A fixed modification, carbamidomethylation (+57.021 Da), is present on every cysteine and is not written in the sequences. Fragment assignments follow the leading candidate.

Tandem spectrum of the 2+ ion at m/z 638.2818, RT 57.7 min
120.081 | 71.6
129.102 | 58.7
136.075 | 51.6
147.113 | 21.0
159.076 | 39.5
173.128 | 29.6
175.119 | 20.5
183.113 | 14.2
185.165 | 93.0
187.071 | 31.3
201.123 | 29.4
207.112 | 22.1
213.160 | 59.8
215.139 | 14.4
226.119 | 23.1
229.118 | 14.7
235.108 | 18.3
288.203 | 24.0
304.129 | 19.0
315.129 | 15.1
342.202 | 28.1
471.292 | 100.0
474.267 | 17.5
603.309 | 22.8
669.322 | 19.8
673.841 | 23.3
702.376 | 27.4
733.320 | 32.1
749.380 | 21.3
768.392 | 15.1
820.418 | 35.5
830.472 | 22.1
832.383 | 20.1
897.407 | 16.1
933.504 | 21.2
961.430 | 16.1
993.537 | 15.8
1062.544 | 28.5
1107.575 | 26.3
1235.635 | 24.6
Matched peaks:
147.113 → y1 +K
733.320 → y5
832.383 → y6 +V
961.430 → y7 +E
187.071 → b2 +DA
315.129 → b3 +Q
129.102 → y1-18
669.322 → y5-64
768.392 → y6-64
159.076 → a2
120.081 → imm(F)
136.075 → imm(Y)
Top hit: DAQEVYEM[Oxidation]FK (very high)
Modified residues: oxidation on M8; Mass error: +0.1 ppm; Explained intensity: 33%; Bonds covered: 5 of 9; Source protein: Indolepyruvate oxidoreductase subunit IorA (Ferpe_0303, H9UAA1); Residues: 149-158; Taxon: Fervidobacterium pennivorans; Residues the ladder does not order: D1-A2, Y6-F9
Probably co-isolated: ISSFIQQNYKVEGELR [z=3] - y1 175.119, b2 201.123, y2 288.203, y4 474.267, y5 603.309, y6 702.376, y7 830.472, y8 993.537, y9 1107.575, y10 1235.635

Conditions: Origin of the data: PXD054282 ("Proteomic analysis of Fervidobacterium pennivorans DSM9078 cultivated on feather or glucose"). The biological source of the sample is Fervidobacterium pennivorans DSM 9078. Sample conditions: strain: DSM 9078; genome: CP003260. The digesting enzyme was trypsin. The data come from Orbitrap Exploris 480.